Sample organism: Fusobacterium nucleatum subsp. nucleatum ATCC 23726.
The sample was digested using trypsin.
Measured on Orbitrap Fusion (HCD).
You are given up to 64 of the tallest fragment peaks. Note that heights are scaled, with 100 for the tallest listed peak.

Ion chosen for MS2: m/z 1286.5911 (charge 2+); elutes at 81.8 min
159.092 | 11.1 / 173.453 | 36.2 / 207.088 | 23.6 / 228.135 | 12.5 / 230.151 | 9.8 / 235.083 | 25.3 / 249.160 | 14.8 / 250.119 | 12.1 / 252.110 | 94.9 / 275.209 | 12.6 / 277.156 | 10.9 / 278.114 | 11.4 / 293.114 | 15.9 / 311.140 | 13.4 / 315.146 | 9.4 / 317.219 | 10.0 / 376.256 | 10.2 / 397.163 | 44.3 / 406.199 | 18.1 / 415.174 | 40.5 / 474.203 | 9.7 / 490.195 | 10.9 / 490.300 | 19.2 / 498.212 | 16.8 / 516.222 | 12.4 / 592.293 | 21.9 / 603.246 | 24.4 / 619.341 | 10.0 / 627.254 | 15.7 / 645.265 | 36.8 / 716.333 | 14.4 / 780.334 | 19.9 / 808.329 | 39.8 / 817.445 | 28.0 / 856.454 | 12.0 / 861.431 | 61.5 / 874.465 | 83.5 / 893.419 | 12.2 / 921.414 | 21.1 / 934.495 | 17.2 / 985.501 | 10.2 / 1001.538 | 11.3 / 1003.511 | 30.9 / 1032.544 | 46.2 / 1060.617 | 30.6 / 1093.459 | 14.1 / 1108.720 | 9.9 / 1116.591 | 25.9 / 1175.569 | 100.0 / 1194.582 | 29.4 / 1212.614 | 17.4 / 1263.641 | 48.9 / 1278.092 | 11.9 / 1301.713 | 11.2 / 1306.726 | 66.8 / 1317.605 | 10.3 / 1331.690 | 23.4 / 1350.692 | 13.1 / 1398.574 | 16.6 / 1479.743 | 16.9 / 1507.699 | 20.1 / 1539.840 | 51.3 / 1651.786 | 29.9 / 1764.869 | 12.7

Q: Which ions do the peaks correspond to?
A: y2 (275.209) | y3 (376.256) | y4 (490.300) | y5 (619.341) | y7 (817.445) | y8 (874.465) | y9 (1003.511) | y10 (1116.591) | y12 (1350.692) | y13 (1479.743) | y15 (1651.786) | y16 (1764.869) | b2 (252.110) | b3 (415.174) | b4 (516.222) | b5 (645.265) | b6 (808.329) | b7 (921.414) | b9 (1093.459) | y8-H2O (856.454) | y9-H2O (985.501) | b2-NH3 (235.083) | b3-H2O (397.163) | b4-H2O (498.212) | b5-H2O (627.254) | a6 (780.334) | a7 (893.419) | precursor-NH3^2+ (1278.092) | internal TK (230.151) | internal YL-CO (249.160) | internal NY-CO (250.119) | internal YL (277.156) | internal NY (278.114) | internal EY (293.114) | internal EYL (406.199)

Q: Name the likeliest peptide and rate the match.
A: HNYTEYLGDESFLEGPTENTKK
How sure: 0.99